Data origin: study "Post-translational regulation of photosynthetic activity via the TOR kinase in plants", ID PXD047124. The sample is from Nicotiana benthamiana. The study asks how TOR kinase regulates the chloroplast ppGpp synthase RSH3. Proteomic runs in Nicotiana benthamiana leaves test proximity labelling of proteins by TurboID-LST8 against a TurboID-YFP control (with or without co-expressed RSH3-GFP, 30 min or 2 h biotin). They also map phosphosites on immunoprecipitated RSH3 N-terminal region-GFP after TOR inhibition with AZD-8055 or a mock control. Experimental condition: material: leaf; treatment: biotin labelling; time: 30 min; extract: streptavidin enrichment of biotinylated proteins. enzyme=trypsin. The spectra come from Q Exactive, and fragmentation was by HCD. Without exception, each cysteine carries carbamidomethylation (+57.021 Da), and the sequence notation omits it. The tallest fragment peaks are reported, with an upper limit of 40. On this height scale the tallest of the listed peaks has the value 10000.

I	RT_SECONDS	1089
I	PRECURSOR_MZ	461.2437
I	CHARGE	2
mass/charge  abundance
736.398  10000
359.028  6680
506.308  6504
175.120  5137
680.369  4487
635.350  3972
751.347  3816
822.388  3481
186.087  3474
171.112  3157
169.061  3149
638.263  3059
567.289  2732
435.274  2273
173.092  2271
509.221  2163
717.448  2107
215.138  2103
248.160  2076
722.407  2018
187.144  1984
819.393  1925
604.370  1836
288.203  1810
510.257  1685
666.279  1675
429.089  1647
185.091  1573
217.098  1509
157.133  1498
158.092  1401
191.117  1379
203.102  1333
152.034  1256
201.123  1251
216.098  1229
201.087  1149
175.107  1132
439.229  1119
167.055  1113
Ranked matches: {"GQTEAFLR": "99%"}
Mods: none
Molecular formula: C40H64N12O13
Theoretical neutral mass: 920.4716 Da
Precursor error: +1.4 ppm
Share of listed intensity explained: 36%
What each peak is: y1 175.120; y2 288.203; y3 435.274; y4 506.308; y5 635.350; y6 736.398; b2 186.087; b2-NH3 169.061; a2 158.092